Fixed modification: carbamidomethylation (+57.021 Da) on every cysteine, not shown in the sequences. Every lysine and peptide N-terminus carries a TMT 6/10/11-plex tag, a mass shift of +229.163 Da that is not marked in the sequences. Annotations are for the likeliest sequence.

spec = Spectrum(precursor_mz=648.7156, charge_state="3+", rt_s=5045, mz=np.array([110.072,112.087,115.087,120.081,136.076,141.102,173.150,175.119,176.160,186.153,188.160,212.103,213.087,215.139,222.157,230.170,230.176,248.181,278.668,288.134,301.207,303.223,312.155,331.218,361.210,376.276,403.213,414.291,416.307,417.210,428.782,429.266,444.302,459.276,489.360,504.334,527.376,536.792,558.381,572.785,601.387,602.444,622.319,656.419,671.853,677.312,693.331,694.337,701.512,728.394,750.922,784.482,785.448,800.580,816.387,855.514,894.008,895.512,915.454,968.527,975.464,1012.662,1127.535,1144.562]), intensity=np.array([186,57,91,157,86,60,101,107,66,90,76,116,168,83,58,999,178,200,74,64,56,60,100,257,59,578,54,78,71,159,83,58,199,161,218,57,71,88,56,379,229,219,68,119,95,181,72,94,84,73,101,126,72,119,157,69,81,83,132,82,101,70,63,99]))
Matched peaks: 376.28: y(1)+ +K, 489.36: y(2)+ +I, 602.44: y(3)+ +L, 701.51: y(4)+ +V, 800.58: y(5)+ +V, 1012.66: y(7)+ +PD, 361.21: b(1)+ +M, 677.31: b(4)+ +NSD, 417.21: b(5)++ +R, 1144.56: b(8)+ +VPD, 572.79: b(8)++, 622.32: b(9)++ +V, 671.85: b(10)++ +V, 728.39: b(11)++ +L, 816.39: b(5)-NH3+, 915.45: b(6)-NH3+, 1127.54: b(8)-NH3+, 312.16: internal VPD, 112.09: Imm-R-NH3, 230.17: intact tag
Assignment: MNSDRVPDVVLIK (0.99)
Chemical formula: C80[13C]8H152N20[15N]2O24S
Precursor error: -1.5 ppm
Explained intensity: 46%
Bonds covered: 9 of 12
Source protein: 60S ribosomal export protein NMD3 (NMD3, Q96D46)
Position in protein: 393-405
Precursor neutral mass: 1943.125 Da

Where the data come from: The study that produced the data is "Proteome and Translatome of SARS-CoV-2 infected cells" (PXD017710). Origin (species): Homo sapiens. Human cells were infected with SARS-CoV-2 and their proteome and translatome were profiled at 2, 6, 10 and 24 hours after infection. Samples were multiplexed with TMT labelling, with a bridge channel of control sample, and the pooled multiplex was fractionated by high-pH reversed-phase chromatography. Sample conditions: run type: fraction series; material: cells; fraction: 6. Enzymatic digestion was performed using trypsin. Mass spectrometer: Q Exactive HF. Fragmentation method: HCD.